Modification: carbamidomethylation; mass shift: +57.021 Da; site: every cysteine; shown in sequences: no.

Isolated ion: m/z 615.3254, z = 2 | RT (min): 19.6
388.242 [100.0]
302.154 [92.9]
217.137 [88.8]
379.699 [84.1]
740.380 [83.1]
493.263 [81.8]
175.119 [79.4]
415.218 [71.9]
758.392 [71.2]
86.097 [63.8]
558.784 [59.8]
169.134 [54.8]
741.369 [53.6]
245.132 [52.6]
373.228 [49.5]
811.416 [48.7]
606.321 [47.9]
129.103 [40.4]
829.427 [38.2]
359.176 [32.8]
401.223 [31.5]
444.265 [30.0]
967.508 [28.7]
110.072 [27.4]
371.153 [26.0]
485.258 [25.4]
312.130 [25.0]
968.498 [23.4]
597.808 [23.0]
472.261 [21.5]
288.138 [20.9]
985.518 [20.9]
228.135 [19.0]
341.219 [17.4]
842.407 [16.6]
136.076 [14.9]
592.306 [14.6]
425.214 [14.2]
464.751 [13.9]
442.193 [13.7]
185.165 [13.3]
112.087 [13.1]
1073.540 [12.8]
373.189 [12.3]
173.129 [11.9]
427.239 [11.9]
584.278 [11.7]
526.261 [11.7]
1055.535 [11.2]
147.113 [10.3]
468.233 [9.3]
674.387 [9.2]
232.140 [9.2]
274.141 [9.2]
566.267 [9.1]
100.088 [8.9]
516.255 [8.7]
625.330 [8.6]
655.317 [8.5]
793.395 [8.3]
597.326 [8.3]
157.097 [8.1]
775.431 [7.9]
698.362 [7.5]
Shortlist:
1. LMGVAPTGN[+0.9840]GRR (prob. 0.95)
Mods: deamidation on N9
Theoretical neutral mass: 1228.6346 Da
Mass error: +1.3 ppm
Bond coverage: 7 of 11
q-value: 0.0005
Source protein: Metalloprotease TldD (tldD, A0A6L9JU71)
Residues: 341-352
Organism: Photorhabdus laumondii
Neutral mass: 1228.636 Da
Annotated peaks: 86.097 L/I immonium, 112.087 R-NH3 immonium, 129.103 internal GV-CO, 157.097 internal GV, 175.119 y1, 217.137 a2, 228.135 internal GVA, 245.132 b2, 288.138 internal MGV, 302.154 b3, 359.176 internal MGVA, 371.153 internal PTGN[+0.9840], 373.228 a4, 379.699 y7 2+, 388.242 y3, 401.223 b4, 415.218 y8 2+, 444.265 a5, 464.751 y9 2+, 472.261 b5, 485.258 y4-H2O, 493.263 y10 2+, 558.784 y11 2+, 584.278 internal PTGN[+0.9840]GR, 606.321 precursor-H2O 2+, 740.380 y7-H2O, 741.369 y7-NH3, 758.392 y7, 811.416 y8-H2O, 829.427 y8, 842.407 b9, 967.508 y10-H2O, 968.498 y10-NH3, 985.518 y10, 1055.535 b11

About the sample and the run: The sample was prepared from Photorhabdus laumondii. Proteins were proteolysed with trypsin. MS instrument: Q Exactive.